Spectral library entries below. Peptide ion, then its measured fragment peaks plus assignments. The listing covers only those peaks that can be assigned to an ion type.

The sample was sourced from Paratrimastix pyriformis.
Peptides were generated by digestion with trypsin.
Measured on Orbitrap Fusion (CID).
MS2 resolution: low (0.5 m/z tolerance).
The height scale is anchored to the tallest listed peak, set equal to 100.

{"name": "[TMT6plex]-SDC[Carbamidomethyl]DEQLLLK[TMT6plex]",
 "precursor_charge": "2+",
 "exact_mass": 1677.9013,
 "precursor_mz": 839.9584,
 "moz": [317.3, 376.3, 432.2, 433.0, 489.3, 592.2, 602.5, 689.3, 707.3, 715.6, 808.3, 818.4, 831.2, 936.5, 954.8, 964.4, 972.7, 1049.6, 1069.8, 1087.7, 1190.8, 1230.8, 1248.0, 1303.7, 1344.8, 1362.8],
 "relInt": [4, 37, 37, 3, 36, 4, 34, 3, 100, 21, 13, 4, 52, 5, 12, 32, 64, 5, 4, 7, 48, 4, 39, 36, 3, 11],
 "ann": ["b_1", "y_1", "b_2", "b_2 13C", "y_2", "b_3", "y_3", "b_4-H2O", "b_4", "y_4", "a_5", "b_5-H2O", "p-H2O^2+", "a_6", "y_6-H2O", "b_6", "y_6", "a_7", "y_7-H2O", "y_7", "b_8", "y_8-NH3", "y_8", "b_9", "y_9-H2O", "y_9"]}
Assignment confidence: 0.99

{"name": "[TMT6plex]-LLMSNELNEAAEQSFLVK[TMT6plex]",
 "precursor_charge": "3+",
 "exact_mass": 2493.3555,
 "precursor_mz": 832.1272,
 "moz": [376.4, 377.3, 456.3, 475.4, 476.3, 637.5, 708.3, 735.6, 736.5, 773.2, 880.4, 954.3, 1011.0, 1030.6, 1060.4, 1150.8, 1273.7, 1344.9, 1415.9, 1416.9, 1544.9, 1545.9],
 "relInt": [54, 8, 3, 40, 9, 17, 27, 19, 4, 20, 19, 10, 78, 5, 100, 3, 6, 6, 10, 5, 4, 4],
 "ann": ["y_1", "y_1 13C", "b_2", "y_2", "y_2 13C", "b_9^2+", "b_11^2+", "y_4", "y_4 13C", "b_12^2+", "b_14^2+", "b_15^2+", "b_16^2+", "b_7", "b_17^2+", "y_8", "b_9", "b_10", "b_11", "b_11 13C", "b_12", "b_12 13C"]}
Assignment confidence: 0.99

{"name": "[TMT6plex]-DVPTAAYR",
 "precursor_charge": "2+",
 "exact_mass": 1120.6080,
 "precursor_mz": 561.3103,
 "moz": [175.2, 321.2, 338.2, 345.2, 392.3, 409.2, 416.3, 444.3, 480.2, 552.3, 581.3, 624.3, 642.3, 678.4, 713.4, 756.4, 777.4, 778.5, 784.4, 947.5],
 "relInt": [15, 22, 4, 88, 16, 5, 26, 62, 7, 45, 8, 8, 14, 100, 44, 7, 84, 7, 93, 42],
 "ann": ["y_1", "y_2-NH3", "y_2", "b_1", "y_3-NH3", "y_3", "a_2", "b_2", "y_4", "p-H2O^2+", "y_5", "b_4-H2O", "b_4", "y_6", "b_5", "a_6", "y_7", "y_7 13C", "b_6", "b_7"]}
Assignment confidence: 0.99

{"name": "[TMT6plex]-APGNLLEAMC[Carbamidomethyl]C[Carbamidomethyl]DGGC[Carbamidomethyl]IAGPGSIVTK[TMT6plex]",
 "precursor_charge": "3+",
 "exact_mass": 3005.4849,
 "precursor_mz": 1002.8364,
 "moz": [301.2, 376.3, 477.3, 478.4, 494.6, 498.5, 529.6, 576.3, 577.3, 586.6, 682.3, 689.4, 690.6, 695.1, 776.5, 795.4, 796.5, 838.9, 861.1, 918.6, 924.6, 925.6, 930.5, 941.4, 987.6, 995.5, 1039.2, 1042.4, 1058.7, 1059.7, 1126.7, 1127.6, 1171.8, 1286.7],
 "relInt": [17, 22, 47, 10, 49, 7, 8, 49, 19, 8, 15, 15, 8, 8, 16, 28, 18, 8, 10, 11, 39, 22, 60, 8, 100, 11, 7, 7, 54, 38, 39, 33, 9, 9],
 "ann": ["b_1", "y_1", "y_2", "y_2 13C", "y_8^2+", "b_8^2+", "y_9^2+", "y_3", "y_3 13C", "y_10^2+", "b_5", "y_4", "y_4 13C", "y_12^2+", "y_5", "b_6", "b_6 13C", "b_14^2+", "y_15^2+", "b_15^2+", "b_7", "b_7 13C", "y_7", "y_16^2+", "y_8", "b_8", "b_18^2+", "y_18^2+", "y_9", "y_9 13C", "b_9", "b_9 13C", "y_10", "b_10"]}
Assignment confidence: 0.99